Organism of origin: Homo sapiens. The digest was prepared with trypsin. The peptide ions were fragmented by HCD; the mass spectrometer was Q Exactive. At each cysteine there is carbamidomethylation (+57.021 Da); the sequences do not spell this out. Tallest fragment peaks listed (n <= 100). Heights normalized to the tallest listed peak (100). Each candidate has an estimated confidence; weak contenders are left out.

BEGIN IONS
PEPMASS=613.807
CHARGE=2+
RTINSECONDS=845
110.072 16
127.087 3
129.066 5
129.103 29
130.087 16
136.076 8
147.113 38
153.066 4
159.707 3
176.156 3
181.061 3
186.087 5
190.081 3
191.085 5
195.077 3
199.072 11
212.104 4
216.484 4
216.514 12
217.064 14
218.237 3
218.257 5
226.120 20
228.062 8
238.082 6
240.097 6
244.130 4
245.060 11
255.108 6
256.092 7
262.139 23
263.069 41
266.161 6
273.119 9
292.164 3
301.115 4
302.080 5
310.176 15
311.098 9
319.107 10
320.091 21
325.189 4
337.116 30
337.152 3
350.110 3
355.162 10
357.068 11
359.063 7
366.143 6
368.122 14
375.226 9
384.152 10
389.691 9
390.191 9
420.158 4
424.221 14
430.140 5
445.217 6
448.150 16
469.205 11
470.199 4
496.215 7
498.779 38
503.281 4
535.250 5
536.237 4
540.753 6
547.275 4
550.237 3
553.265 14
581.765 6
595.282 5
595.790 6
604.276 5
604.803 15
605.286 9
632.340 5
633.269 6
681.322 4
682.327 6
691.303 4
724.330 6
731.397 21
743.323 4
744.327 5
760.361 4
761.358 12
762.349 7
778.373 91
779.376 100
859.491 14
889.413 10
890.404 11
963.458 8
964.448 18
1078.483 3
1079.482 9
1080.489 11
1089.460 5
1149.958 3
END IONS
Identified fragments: {"y1 +K": 147.113, "y2 +D": 262.139, "y3 +L": 375.226, "y4 +Q": 503.281, "y6 +VE": 731.397, "y7 +K": 859.491, "y8^2+ +H": 498.779, "b3 +DDH": 368.122, "b4 +K": 496.215, "b5 +V": 595.282, "b6 +E": 724.330, "b9 +QLD": 1080.489, "b9^2+": 540.753, "y1-H2O": 129.103, "y1-NH3": 130.087, "y2-H2O": 244.130, "b3-H2O": 350.110, "precursor-H2O^2+": 604.803, "precursor-NH3^2+": 605.286, "immonium H": 110.072}
Possible peptides:
#1 DDHKVEQLDK (99%)
Modifications: none | Elemental formula: C51H83N15O20 | Theoretical neutral mass: 1225.5939 Da | Cleavages seen: 8 of 9 | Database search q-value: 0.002 | Peptide ends: one end was not made by the enzyme | Residues whose order the peaks leave open: none